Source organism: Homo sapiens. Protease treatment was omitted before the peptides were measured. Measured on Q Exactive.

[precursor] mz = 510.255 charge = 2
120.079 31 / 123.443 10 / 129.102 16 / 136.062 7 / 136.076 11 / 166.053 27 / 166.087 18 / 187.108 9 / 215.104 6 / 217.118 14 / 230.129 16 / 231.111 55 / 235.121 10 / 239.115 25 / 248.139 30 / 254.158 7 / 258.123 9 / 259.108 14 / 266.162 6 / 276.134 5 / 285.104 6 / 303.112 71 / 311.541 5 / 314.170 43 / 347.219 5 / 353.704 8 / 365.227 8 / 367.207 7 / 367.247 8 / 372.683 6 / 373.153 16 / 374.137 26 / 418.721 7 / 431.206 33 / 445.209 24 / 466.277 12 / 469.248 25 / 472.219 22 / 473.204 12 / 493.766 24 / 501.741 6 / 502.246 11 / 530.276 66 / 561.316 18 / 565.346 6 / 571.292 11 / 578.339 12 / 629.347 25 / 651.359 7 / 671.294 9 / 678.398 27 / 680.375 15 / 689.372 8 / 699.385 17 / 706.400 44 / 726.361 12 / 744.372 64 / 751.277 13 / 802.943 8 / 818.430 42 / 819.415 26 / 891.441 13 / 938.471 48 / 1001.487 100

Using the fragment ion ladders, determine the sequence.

Charge 2+ and m/z 510.255 put the neutral mass of the precursor at 1018.495 Da.

y series from the C-terminal end, starting value H2O + H+ (19.018):
y1 166.053: +147.035 = M(+15.99)
y2 303.112: +137.059 = H
y3 431.206: +128.094 = K
y4 530.276: +99.070 = V
y5 629.347: +99.071 = V
y6 744.372: +115.025 = D
y7 891.441: +147.069 = F
The whole peptide (MH+) lies 128.06 above the last y ion, matching Q

QFDVVKHM[+15.9949] is the matched peptide, and its calculated mass is 1018.491 Da.

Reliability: 99%
Matched peaks:
- 303.112: y_2
- 530.276: y_4
- 744.372: y_6
- 314.170: internal-DVV
- 431.206: y_3
- 120.079: imm. F
- 248.139: a_2
- 166.053: y_1
- 374.137: b_3-NH3
- 239.115: y_2-CH4SO
- 629.347: y_5
- 472.219: b_4-H2O
- 699.385: b_6-H2O
- 373.153: b_3-H2O
- 680.375: y_6-CH4SO
- 259.108: b_2-NH3
- 891.441: y_7
- 466.277: y_4-CH4SO
- 473.204: b_4-NH3
- 726.361: y_6-H2O
- 571.292: b_5-H2O
- 187.108: internal-DV-CO
- 258.123: b_2-H2O
- 365.227: internal-VKH
- 367.207: y_3-CH4SO
- 418.721: b_7-H2O++
- 285.104: y_2-H2O
- 565.346: y_5-CH4SO
- 266.162: internal-KH
- 215.104: internal-DV
- 501.741: prec-NH3++
- 276.134: b_2